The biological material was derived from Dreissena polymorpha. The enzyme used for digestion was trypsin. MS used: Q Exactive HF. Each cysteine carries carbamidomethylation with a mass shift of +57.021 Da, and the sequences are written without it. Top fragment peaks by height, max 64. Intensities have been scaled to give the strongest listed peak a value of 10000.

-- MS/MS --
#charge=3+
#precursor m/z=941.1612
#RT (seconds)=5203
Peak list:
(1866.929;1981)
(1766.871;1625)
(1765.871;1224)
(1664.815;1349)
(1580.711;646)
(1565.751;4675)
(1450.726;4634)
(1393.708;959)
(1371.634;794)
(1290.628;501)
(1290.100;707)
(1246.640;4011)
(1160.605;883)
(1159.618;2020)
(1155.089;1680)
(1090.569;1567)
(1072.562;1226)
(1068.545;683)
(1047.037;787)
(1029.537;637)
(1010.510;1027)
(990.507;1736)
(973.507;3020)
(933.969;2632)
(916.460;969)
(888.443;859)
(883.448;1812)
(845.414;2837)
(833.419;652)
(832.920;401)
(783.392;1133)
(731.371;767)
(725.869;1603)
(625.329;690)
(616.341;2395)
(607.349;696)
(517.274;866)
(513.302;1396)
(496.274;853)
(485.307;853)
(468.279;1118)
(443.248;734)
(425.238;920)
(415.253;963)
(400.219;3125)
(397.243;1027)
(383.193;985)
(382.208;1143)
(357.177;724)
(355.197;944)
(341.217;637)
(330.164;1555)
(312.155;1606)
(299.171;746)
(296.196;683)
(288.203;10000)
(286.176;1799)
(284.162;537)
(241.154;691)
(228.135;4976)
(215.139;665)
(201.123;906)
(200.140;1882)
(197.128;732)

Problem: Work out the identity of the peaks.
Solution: internal IT-18 197.13; internal LN-28 200.14; internal SL 201.12; internal IT 215.14; internal LN 228.14; b3 286.18; y2 288.20; internal ALN 299.17; internal IES-18 312.16; internal IES 330.16; internal LNI 341.22; y6-18^2 357.18; b4-18 382.21; b4-17 383.19; b4 400.22; internal SLIT 415.25; internal IESL 443.25; a5 485.31; b5-17 496.27; b5 513.30; y4 517.27; y5 616.34; b6-17 625.33; y13^2 725.87; y6 731.37; y14^2 783.39; y15^2 832.92; y15^2 isotope 833.42; y7 845.41; y16^2 883.45; y17^2 933.97; y8 973.51; y18^2 990.51; y19^2 1047.04; y9 1072.56; y20^2 1090.57; y21^2 1155.09; y10 1159.62; y11 1246.64; y12 1393.71; y13 1450.73; y14 1565.75; y15 1664.82; y16 1765.87; y16 isotope 1766.87; y17 1866.93

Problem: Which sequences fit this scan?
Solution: TALNIESLITTVN[+0.9840]GFSSVKNDVNDIR - 0.98